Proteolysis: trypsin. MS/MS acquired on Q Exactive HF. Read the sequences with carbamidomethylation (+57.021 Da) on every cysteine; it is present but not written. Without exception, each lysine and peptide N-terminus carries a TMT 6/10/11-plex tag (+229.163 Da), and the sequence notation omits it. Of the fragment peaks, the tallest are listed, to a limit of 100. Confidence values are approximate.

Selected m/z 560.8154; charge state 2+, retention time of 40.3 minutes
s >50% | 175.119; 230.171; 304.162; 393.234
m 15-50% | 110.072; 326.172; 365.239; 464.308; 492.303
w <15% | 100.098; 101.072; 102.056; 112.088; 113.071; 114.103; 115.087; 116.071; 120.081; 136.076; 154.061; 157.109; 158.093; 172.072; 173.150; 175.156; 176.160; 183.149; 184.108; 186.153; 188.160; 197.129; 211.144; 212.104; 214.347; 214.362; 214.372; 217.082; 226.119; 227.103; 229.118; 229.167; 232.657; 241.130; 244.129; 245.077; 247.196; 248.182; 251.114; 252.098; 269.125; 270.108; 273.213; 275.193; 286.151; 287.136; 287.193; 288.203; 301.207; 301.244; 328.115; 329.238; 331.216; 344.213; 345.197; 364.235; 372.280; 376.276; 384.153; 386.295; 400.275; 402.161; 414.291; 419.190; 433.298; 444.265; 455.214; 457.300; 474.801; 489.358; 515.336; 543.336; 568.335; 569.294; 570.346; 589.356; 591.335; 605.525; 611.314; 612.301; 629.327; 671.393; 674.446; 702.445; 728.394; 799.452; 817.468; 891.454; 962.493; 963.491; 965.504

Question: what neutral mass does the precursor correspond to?
Evaluating 2 × (m/z − 1.00728) gives 1119.616 Da.

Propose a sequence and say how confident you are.
YVPLDER - very strong, 99%

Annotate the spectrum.
- 102.056: imm. E
- 112.088: imm. R-NH3
- 136.076: imm. Y
- 157.109: y1-H2O
- 158.093: y1-NH3
- 175.119: y1
- 183.149: internal PL-CO
- 197.129: internal VP
- 211.144: internal PL
- 217.082: internal DE-CO
- 229.118: internal LD
- 230.171: tag ion
- 245.077: internal DE
- 286.151: y2-H2O
- 287.136: y2-NH3
- 304.162: y2
- 326.172: internal PLD
- 365.239: a1
- 393.234: b1
- 402.161: y3-NH3
- 419.190: y3
- 455.214: internal PLDE
- 464.308: a2
- 492.303: b2
- 589.356: b3
- 611.314: y5-H2O
- 612.301: y5-NH3
- 629.327: y5
- 674.446: a4
- 702.445: b4
- 728.394: y6
- 799.452: b5-H2O
- 817.468: b5

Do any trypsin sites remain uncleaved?
The peptide contains none.

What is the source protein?
Long-chain fatty acid transport protein 1 (Slc27a1, Q60714), residues 628 to 634.